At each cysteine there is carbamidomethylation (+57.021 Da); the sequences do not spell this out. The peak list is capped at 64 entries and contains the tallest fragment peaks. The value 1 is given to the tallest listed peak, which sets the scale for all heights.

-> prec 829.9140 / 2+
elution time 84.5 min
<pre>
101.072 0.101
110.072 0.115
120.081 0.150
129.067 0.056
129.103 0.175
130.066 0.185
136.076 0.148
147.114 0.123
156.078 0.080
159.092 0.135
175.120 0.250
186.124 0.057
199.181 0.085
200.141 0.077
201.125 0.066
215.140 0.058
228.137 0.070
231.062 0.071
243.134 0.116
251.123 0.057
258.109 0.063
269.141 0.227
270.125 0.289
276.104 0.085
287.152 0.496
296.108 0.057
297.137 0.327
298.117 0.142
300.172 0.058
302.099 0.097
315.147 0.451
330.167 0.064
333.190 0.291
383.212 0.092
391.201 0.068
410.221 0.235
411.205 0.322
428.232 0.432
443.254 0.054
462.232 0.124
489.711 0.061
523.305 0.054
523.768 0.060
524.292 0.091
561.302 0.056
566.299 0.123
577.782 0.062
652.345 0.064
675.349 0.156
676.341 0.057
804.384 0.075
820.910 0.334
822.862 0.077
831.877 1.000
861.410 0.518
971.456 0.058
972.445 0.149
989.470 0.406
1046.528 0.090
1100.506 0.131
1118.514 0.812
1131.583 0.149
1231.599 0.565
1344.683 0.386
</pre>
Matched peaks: 175.120 (y1); 333.190 (y3); 462.232 (y4); 561.302 (y5); 675.349 (y6); 804.384 (y7); 861.410 (y8); 989.470 (y9); 1118.514 (y10); 1231.599 (y11); 1344.683 (y12); 315.147 (b2); 428.232 (b3); 971.456 (y9-H2O); 972.445 (y9-NH3); 1100.506 (y10-H2O); 297.137 (b2-H2O); 298.117 (b2-NH3); 410.221 (b3-H2O); 411.205 (b3-NH3); 523.305 (b4-H2O); 524.292 (b4-NH3); 652.345 (b5-H2O); 101.072 (a1); 287.152 (a2); 820.910 (precursor-H2O++); 215.140 (int. IE-CO); 243.134 (int. IE); 258.109 (int. EQ); 300.172 (int. WL); 159.092 (Imm-W)
Best hit: QWLIEQGENVEGTR
Est. probability: 0.99
Not ruled out: -
PTMs: none
Elemental formula: C71H111N21O25
Mass error: +4.5 ppm
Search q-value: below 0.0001
Observed mass: 1657.813 Da

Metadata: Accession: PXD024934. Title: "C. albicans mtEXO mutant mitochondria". The sample material stems from Candida albicans. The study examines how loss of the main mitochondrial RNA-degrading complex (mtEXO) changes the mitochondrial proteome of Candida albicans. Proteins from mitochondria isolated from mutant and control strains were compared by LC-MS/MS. Sample conditions: material: isolated mitochondria; extract: FASP trypsin digest. The enzyme used for digestion was trypsin. Mass spectrometer: LTQ Orbitrap Elite. Fragmentation method: HCD.